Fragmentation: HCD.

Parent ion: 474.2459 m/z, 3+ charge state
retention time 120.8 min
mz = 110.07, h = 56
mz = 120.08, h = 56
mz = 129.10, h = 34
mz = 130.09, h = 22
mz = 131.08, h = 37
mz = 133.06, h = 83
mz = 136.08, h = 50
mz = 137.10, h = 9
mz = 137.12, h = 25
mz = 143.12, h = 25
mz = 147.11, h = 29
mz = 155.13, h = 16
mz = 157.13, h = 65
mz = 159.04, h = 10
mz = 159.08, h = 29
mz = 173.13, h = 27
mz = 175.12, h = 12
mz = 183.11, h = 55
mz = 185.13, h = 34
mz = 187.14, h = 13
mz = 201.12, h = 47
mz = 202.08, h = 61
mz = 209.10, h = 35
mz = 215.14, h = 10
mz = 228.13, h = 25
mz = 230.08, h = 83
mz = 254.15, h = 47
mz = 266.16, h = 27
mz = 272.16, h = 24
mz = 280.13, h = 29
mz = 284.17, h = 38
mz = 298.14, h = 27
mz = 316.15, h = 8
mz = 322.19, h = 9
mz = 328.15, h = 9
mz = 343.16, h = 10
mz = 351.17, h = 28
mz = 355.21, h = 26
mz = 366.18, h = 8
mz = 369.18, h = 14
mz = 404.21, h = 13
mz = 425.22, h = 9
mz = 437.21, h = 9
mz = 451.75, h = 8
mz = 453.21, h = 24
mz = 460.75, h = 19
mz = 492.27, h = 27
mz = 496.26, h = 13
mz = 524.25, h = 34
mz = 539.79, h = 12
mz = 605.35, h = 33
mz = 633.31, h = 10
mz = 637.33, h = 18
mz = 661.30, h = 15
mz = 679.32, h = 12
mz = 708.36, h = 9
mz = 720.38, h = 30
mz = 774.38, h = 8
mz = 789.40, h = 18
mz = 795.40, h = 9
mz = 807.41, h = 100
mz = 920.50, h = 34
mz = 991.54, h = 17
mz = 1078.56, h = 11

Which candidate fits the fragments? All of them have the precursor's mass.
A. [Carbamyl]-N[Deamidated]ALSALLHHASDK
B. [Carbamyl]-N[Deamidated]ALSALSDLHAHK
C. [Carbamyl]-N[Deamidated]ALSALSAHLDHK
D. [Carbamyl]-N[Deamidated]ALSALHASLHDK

Answer: B

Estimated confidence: secure
Fragment matches:
mz,ion
147.11,y1 +K
284.17,y2 +H
355.21,y3 +A
492.27,y4 +H
605.35,y5 +L
720.38,y6 +D
807.41,y7 +S
404.21,y7^2
920.50,y8 +L
460.75,y8^2
991.54,y9 +A
1078.56,y10 +S
539.79,y10^2
159.04,b1 +[Carbamyl]-N[Deamidated]
230.08,b2 +A
343.16,b3 +L
129.10,y1-18
130.09,y1-17
266.16,y2-18
789.40,y7-18
451.75,y8-18^2
202.08,a2
254.15,int ALS-18
272.16,int ALS
298.14,int LSD-18
316.15,int LSD
322.19,int LHA
366.18,int DLH
437.21,int DLHA
453.21,int SDLH
110.07,imm H